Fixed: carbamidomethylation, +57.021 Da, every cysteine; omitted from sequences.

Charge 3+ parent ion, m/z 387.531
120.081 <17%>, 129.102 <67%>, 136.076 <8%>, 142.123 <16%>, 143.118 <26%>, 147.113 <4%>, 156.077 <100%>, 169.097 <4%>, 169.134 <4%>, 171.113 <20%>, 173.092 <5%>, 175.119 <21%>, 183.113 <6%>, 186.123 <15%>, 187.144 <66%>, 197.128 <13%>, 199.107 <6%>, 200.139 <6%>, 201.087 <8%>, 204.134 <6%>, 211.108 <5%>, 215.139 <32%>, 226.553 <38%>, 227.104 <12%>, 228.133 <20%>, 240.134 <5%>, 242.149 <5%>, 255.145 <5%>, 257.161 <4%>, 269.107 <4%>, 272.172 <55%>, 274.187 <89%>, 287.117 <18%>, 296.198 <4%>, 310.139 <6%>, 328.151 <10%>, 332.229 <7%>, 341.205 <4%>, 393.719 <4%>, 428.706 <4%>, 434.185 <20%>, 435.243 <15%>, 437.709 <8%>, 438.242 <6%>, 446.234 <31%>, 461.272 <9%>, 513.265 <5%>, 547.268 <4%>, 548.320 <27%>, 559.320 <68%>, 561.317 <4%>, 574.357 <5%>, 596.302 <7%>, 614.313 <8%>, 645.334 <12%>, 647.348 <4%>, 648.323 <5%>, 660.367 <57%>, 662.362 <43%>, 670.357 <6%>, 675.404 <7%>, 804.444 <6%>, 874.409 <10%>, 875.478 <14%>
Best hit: TGKPETIFMH
Estimated probability: 99%
Formula: C52H81N13O15S
Calculated mass: 1159.5696 Da
Intensity explained: 18%
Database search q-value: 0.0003
Protein: Ornithine carbamoyltransferase (argF, A0ABX5QQI8)
Annotation: 120.081: imm(F); 156.077: y1; 269.107: y2-H2O; 287.117: y2; 428.706: y7-H2O 2+; 434.185: y3; 437.709: y7 2+; 513.265: b5; 547.268: y4; 596.302: b6-H2O; 614.313: b6; 874.409: y7

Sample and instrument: The sample originates from Fervidobacterium changbaicum. Experimental condition: strain: CBS-1; genome: CP026721. The peptides come from proteins digested with trypsin. The instrument was Orbitrap Exploris 480.